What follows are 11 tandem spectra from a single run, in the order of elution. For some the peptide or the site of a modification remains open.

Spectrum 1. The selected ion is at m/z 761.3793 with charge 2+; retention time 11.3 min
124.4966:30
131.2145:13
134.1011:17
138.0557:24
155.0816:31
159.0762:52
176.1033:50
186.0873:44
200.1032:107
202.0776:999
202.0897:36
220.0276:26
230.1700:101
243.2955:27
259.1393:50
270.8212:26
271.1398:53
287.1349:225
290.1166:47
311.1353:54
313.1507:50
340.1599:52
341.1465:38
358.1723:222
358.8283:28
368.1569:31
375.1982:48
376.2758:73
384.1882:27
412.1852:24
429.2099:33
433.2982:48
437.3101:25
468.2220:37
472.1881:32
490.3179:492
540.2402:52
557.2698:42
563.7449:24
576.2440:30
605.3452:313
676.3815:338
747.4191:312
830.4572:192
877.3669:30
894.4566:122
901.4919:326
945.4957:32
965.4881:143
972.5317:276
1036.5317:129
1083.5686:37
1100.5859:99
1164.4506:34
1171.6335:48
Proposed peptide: TGQAQAAM(ox)AADGGK(tmt)
Certainty: almost certain, 99%
Fragment annotation: y1 +K(tmt) = 376.2758 | y2 +G = 433.2982 | y3 +G = 490.3179 | y4 +D = 605.3452 | y5 +A = 676.3815 | y6 +A = 747.4191 | y7 +M(ox) = 894.4566 | y8 +A = 965.4881 | y9 +A = 1036.5317 | b2 +TG = 159.0762 | b3 +Q = 287.1349 | b4 +A = 358.1723 | b6 +QA = 557.2698 | y7-CH4SO = 830.4572 | y8-CH4SO = 901.4919 | y9-CH4SO = 972.5317 | y10-CH4SO = 1100.5859 | y11-CH4SO = 1171.6335 | b4-H2O = 340.1599 | b4-NH3 = 341.1465 | b5-H2O = 468.2220 | b6-NH3 = 540.2402 | a3 = 259.1393 | internal GQ = 186.0873 | internal QA = 200.1032 | internal AQA = 271.1398 | internal AAM(ox) = 290.1166 | whole tag = 230.1700

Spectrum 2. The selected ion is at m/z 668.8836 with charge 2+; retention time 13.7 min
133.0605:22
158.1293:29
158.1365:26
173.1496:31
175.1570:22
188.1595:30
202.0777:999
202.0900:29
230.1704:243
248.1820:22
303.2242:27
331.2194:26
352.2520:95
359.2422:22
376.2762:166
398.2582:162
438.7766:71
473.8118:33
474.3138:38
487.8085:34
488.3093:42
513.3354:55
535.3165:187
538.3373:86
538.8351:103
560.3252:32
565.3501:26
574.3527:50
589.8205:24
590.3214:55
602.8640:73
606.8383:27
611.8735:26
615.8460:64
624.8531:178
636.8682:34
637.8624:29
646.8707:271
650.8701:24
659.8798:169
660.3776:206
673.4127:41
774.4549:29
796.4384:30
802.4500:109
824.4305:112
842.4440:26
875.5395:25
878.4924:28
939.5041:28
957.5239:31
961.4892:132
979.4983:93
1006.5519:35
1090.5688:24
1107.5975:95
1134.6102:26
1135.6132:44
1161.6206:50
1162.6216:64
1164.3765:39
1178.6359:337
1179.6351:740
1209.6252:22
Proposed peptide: (tmt)-TQTIEHK(tmt) and a sodium ion in place of a proton (+21.982 Da), position not fixed by the fragments
Certainty: more likely than not, 75%
Fragment annotation: y1 +K(tmt) = 376.2762 | y2 +H = 513.3354 | y5 +TIE(na) = 878.4924 | y6 +Q = 1006.5519 | b1 +(tmt)-T = 331.2194 | b3 +QT = 560.3252 | b4 +I = 673.4127 | b5 +E(na) = 824.4305 | b6 +H = 961.4892 | a1 = 303.2242 | a5 = 796.4384 | precursor-H2O 2+ = 659.8798 | precursor-NH3 2+ = 660.3776 | whole tag = 230.1704

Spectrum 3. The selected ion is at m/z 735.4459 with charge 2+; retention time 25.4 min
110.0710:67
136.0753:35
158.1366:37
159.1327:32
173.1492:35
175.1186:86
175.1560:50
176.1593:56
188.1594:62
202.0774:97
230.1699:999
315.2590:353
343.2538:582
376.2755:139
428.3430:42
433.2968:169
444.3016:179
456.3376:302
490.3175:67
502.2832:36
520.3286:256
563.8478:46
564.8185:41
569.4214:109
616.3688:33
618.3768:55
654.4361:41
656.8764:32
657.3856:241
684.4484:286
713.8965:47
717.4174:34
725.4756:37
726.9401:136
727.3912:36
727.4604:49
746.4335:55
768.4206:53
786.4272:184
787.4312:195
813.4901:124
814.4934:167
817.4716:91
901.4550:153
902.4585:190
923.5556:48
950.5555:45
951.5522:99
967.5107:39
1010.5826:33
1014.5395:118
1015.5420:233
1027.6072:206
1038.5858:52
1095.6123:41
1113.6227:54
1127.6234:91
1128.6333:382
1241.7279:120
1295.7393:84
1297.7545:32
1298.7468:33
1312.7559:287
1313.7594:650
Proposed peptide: (tmt)-IIIDEHSGK(tmt)
Certainty: highly likely, 90%
Fragment annotation: y1 +K(tmt) = 376.2755 | y2 +G = 433.2968 | y3 +S = 520.3286 | y4 +H = 657.3856 | y5 +E = 786.4272 | y6 +D = 901.4550 | y7 +I = 1014.5395 | y8 +I = 1127.6234 | b1 +(tmt)-I = 343.2538 | b2 +I = 456.3376 | b3 +I = 569.4214 | b4 +D = 684.4484 | b5 +E = 813.4901 | b6 +H = 950.5555 | y5-H2O = 768.4206 | a1 = 315.2590 | a2 = 428.3430 | immonium H = 110.0710 | whole tag = 230.1699

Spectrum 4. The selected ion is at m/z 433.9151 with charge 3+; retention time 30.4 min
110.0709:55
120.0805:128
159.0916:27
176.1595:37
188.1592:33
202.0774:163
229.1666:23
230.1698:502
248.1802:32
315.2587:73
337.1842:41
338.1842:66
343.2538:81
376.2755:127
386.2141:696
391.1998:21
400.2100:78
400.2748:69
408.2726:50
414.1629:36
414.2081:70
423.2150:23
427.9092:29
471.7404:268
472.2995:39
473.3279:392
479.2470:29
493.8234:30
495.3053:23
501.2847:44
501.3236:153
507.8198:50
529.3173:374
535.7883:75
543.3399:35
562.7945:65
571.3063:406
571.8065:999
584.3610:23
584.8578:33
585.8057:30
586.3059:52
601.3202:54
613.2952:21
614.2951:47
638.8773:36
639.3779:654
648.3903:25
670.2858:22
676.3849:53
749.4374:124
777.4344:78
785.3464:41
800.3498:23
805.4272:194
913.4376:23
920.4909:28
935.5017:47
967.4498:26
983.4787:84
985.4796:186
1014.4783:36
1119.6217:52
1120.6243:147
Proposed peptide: (tmt)-IGEFEPK(tmt) and a sodium ion in place of a proton (+21.982 Da), position not fixed by the fragments
Certainty: highly likely, 90%
Fragment annotation: y1 +K(tmt) = 376.2755 | y2 +P = 473.3279 | y4 2+ +FE(na) = 386.2141 | y6 2+ +GE = 479.2470 | b1 +(tmt)-I = 343.2538 | b2 +G = 400.2748 | b3 +E = 529.3173 | b4 +F = 676.3849 | a1 = 315.2587 | a3 = 501.3236 | a4 = 648.3903 | precursor-H2O 3+ = 427.9092 | immonium F = 120.0805 | whole tag = 230.1698

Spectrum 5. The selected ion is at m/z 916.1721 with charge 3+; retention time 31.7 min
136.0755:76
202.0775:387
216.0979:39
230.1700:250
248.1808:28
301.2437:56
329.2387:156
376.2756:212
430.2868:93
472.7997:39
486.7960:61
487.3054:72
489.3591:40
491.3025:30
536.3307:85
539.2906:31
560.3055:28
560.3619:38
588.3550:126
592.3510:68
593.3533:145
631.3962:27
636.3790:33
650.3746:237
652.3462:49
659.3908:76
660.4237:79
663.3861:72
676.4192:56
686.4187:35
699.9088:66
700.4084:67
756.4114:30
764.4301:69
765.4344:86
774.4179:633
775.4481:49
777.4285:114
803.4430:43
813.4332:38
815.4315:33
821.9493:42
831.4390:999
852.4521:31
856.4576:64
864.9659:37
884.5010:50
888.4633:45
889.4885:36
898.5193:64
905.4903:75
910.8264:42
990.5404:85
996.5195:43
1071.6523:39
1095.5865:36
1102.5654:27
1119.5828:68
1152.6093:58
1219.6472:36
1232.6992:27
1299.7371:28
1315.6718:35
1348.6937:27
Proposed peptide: (tmt)-K(tmt)AENAVNNVENSLQNATDK(tmt)
Certainty: almost certain, 99%
Fragment annotation: y1 +K(tmt) = 376.2756 | y2 +D = 491.3025 | y3 +T = 592.3510 | y4 +A = 663.3861 | y5 +N = 777.4285 | y6 +Q = 905.4903 | y9 +NSL = 1219.6472 | y10 +E = 1348.6937 | b5 2+ = 486.7960 | b6 +V = 1071.6523 | b6 2+ = 536.3307 | b7 2+ +N = 593.3533 | b8 +N = 1299.7371 | b8 2+ = 650.3746 | b9 2+ +V = 699.9088 | b10 2+ +E = 764.4301 | b12 2+ +NS = 864.9659 | y6-NH3 = 888.4633 | b12-NH3 2+ = 856.4576 | whole tag = 230.1700 | b9 2+ iso1 = 700.4084

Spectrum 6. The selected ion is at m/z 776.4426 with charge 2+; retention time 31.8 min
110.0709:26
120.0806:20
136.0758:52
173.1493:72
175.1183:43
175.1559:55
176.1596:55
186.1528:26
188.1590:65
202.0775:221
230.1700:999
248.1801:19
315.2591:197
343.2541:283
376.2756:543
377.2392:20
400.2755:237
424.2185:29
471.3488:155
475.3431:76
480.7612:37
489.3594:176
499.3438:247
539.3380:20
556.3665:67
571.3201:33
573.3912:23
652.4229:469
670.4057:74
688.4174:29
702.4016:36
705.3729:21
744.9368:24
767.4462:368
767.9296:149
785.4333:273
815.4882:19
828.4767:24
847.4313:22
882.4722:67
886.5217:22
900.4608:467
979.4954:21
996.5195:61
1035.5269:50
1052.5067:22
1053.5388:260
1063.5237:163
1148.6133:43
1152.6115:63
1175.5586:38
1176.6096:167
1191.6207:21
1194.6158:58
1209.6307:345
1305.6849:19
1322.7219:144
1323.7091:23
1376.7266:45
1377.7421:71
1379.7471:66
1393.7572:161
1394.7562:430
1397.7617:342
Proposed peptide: (tmt)-LGVGNN(deam)DYLK(tmt)
Certainty: almost certain, 99%
Fragment annotation: y1 +K(tmt) = 376.2756 | y2 +L = 489.3594 | y3 +Y = 652.4229 | y4 +D = 767.4462 | y5 +N(deam) = 882.4722 | y6 +N = 996.5195 | y7 +G = 1053.5388 | y8 +V = 1152.6115 | y9 +G = 1209.6307 | b1 +(tmt)-L = 343.2541 | b2 +G = 400.2755 | b3 +V = 499.3438 | b4 +G = 556.3665 | b5 +N = 670.4057 | b6 +N(deam) = 785.4333 | b7 +D = 900.4608 | b8 +Y = 1063.5237 | b9 +L = 1176.6096 | y6-NH3 = 979.4954 | y7-H2O = 1035.5269 | y9-H2O = 1191.6207 | a1 = 315.2591 | a3 = 471.3488 | a9 = 1148.6133 | precursor-NH3 2+ = 767.9296 | immonium Y = 136.0758 | whole tag = 230.1700

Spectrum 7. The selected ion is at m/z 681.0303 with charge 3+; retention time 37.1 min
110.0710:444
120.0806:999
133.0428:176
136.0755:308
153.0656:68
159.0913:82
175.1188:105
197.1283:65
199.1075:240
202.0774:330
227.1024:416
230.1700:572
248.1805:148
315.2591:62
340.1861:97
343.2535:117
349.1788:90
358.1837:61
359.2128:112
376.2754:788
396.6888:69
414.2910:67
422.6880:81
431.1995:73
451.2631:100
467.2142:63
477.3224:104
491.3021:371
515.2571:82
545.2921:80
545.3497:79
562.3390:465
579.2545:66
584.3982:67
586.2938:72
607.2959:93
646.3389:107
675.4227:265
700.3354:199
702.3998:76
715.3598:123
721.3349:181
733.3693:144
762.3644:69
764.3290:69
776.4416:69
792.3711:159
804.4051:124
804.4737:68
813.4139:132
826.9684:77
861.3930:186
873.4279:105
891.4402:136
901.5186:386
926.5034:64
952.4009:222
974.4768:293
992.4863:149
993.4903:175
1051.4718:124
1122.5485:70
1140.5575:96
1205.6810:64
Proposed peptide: (tmt)-EWTSASTFPELADK(tmt) at M+1
Certainty: almost certain, 99%
Fragment annotation: y1 +K(tmt) = 376.2754 | y2 +D = 491.3021 | y3 +A = 562.3390 | y4 +L = 675.4227 | y6 +PE = 901.5186 | y6 2+ = 451.2631 | b1 +(tmt)-E = 359.2128 | b2 +W = 545.2921 | b3 +T = 646.3389 | b4 +S = 733.3693 | b5 +A = 804.4051 | b6 +S = 891.4402 | b7 +T = 992.4863 | b4-H2O = 715.3598 | b6-H2O = 873.4279 | b7-H2O = 974.4768 | internal PE-CO = 199.1075 | internal PE = 227.1024 | internal PEL = 340.1861 | immonium F = 120.0806 | immonium W = 159.0913 | whole tag = 230.1700 | b7 iso1 = 993.4903

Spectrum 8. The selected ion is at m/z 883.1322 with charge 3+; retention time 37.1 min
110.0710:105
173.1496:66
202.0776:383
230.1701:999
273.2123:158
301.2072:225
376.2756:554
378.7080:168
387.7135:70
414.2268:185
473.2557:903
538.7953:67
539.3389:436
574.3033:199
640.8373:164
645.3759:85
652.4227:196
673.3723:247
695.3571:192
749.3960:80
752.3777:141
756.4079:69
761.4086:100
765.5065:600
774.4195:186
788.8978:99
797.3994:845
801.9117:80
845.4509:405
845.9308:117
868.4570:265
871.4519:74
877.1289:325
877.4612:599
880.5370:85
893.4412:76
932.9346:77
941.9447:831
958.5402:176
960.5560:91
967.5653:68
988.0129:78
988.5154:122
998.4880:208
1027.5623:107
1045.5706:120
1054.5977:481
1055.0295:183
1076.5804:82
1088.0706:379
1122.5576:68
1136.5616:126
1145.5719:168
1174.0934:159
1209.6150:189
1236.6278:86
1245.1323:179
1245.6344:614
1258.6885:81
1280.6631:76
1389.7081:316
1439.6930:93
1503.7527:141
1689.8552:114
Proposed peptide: (tmt)-AGDTVTAISVNPTDSSDLLYK(tmt) plus a sodium ion in place of a proton (+21.982 Da), site not determined
Certainty: highly likely, 90%
Fragment annotation: y1 +K(tmt) = 376.2756 | y2 +Y = 539.3389 | y3 +L = 652.4227 | y4 +L = 765.5065 | y5 +D = 880.5370 | y6 +S = 967.5653 | y7 +S = 1054.5977 | y10 +PTD(na) = 1389.7081 | y10 2+ = 695.3571 | y11 +N = 1503.7527 | y11 2+ = 752.3777 | y12 2+ +V = 801.9117 | y13 +S = 1689.8552 | y16 2+ +TAI = 988.0129 | y18 2+ +TV = 1088.0706 | y20 2+ +GD = 1174.0934 | b1 +(tmt)-A = 301.2072 | b3 +GD = 473.2557 | b4 +T = 574.3033 | b5 +V = 673.3723 | b6 +T = 774.4195 | b7 +A = 845.4509 | b8 +I = 958.5402 | b9 +S = 1045.5706 | b11 +VN = 1258.6885 | b6-H2O = 756.4079 | b9-H2O = 1027.5623 | a1 = 273.2123 | a5 = 645.3759 | precursor-H2O 3+ = 877.1289 | precursor-NH3 3+ = 877.4612 | whole tag = 230.1701 | y16 2+ iso1 = 988.5154

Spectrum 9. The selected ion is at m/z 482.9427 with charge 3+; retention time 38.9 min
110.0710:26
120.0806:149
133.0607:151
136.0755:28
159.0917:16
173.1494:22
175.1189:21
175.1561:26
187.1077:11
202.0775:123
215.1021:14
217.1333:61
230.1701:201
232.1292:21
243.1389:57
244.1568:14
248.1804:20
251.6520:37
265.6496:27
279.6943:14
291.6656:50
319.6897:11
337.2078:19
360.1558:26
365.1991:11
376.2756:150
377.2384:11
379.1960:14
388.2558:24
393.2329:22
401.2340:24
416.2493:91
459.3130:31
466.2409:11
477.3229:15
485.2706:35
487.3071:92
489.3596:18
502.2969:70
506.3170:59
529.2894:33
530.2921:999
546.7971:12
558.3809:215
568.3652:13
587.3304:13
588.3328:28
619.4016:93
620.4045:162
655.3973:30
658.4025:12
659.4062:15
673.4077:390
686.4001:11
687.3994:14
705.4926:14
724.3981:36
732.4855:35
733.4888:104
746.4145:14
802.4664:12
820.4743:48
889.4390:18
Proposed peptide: (tmt)-WNPFDVT(-h2o)K(tmt)
Certainty: more likely than not, 75%
Fragment annotation: y1 +K(tmt) = 376.2756 | y2 +T(-h2o) = 459.3130 | y3 +V = 558.3809 | y3 2+ = 279.6943 | y4 +D = 673.4077 | y4 2+ = 337.2078 | y5 +F = 820.4743 | b1 +(tmt)-W = 416.2493 | b2 +N = 530.2921 | b5 +PFD = 889.4390 | y4-H2O = 655.3973 | y5-H2O = 802.4664 | a1 = 388.2558 | a2 = 502.2969 | internal DV-CO = 187.1077 | internal DV = 215.1021 | internal PFD = 360.1558 | immonium F = 120.0806 | immonium W = 159.0917 | whole tag = 230.1701

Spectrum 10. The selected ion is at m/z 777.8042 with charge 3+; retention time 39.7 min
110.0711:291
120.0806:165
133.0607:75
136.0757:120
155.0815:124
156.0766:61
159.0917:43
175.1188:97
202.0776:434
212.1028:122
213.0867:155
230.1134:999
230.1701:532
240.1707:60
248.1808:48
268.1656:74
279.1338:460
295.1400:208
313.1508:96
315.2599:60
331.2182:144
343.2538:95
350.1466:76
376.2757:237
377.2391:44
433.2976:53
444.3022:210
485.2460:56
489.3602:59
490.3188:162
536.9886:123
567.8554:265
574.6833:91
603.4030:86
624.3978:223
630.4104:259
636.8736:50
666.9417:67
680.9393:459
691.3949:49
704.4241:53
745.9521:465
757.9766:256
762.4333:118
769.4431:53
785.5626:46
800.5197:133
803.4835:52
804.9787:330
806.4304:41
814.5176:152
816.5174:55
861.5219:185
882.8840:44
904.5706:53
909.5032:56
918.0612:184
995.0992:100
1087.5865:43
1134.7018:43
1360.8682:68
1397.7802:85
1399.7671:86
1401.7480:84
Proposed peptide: (tmt)-TIPYVVK(tmt)PHDIIPGIPN
Certainty: highly likely, 90%
Fragment annotation: y1 +N = 133.0607 | y2 +P = 230.1134 | b1 +(tmt)-T = 331.2182 | b2 +I = 444.3022 | b4 +PY = 704.4241 | b5 +V = 803.4835 | b7 2+ +VK(tmt) = 630.4104 | b10 2+ +PHD = 804.9787 | b11 2+ +I = 861.5219 | b12 2+ +I = 918.0612 | b14 2+ +PG = 995.0992 | y2-H2O = 212.1028 | y2-NH3 = 213.0867 | internal IPG = 268.1656 | internal PHD = 350.1466 | internal PYVVK(tmt) = 816.5174 | immonium H = 110.0711 | immonium Y = 136.0757 | whole tag = 230.1701

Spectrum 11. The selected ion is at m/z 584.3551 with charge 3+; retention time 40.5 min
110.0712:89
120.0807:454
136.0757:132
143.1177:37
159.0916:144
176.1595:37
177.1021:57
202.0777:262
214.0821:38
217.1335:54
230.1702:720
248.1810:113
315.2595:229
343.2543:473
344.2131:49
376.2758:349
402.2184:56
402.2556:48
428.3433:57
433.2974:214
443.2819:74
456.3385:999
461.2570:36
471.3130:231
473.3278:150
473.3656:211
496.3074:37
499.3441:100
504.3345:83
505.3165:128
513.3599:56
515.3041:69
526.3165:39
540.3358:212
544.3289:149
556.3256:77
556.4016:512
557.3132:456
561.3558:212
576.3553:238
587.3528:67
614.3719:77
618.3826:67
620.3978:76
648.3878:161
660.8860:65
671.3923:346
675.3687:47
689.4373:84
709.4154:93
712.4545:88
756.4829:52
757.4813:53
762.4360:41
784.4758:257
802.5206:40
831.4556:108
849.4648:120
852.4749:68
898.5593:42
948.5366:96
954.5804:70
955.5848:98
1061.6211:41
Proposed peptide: (tmt)-AGLFSGSVLIAEK(tmt) at M+1
Certainty: almost certain, 99%
Fragment annotation: y1 +K(tmt) = 376.2758 | y2 +E = 505.3165 | y3 +A = 576.3553 | y4 +I = 689.4373 | y5 +L = 802.5206 | b3 +(tmt)-AGL = 471.3130 | b4 +F = 618.3826 | b6 +SG = 762.4360 | b7 +S = 849.4648 | b8 +V = 948.5366 | b9 +L = 1061.6211 | b7-H2O = 831.4556 | immonium F = 120.0807 | whole tag = 230.1702

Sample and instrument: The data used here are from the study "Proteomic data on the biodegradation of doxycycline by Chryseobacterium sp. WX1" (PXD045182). The sample comes from Chryseobacterium sp. P567. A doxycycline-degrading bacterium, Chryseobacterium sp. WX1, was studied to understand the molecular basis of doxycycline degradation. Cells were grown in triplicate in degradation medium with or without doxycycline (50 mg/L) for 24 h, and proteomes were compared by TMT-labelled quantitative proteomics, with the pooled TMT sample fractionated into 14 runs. The sample: strain: WX1; material: cells; time: 24 h; medium: doxycycline degradation medium. Protein cleavage by trypsin. Instrument: Orbitrap Exploris 480; fragmentation: HCD.